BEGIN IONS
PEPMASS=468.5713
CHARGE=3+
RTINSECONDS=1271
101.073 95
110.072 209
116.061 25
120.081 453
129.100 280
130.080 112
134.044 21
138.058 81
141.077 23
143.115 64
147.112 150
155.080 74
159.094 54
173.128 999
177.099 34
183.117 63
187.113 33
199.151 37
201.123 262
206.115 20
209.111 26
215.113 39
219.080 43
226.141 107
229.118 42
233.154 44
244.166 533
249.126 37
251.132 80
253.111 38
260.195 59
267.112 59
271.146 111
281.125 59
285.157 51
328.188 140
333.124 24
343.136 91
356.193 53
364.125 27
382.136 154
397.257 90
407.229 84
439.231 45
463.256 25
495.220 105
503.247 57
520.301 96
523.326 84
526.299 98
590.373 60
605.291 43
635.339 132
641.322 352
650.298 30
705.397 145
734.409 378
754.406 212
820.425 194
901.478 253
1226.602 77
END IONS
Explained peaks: y1 at 147.11; y2 at 260.20; y3 at 397.26; y4 at 526.30; y5 at 641.32; y6 at 754.41; y7 at 901.48; b3 at 285.16; b4 at 356.19; b6 at 650.30; b5-CH4SO at 439.23; int(NAM(ox)) at 333.12; int(DEH-H2O) at 364.13; int(DEH) at 382.14; int(IDEH) at 495.22; imm H at 110.07; imm F at 120.08
Peptide: LGNAM(ox)FIDEHLK
ID confidence: very high, 99%
Other contenders: -
PTMs: oxidation on M5
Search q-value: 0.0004

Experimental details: Digestion: trypsin.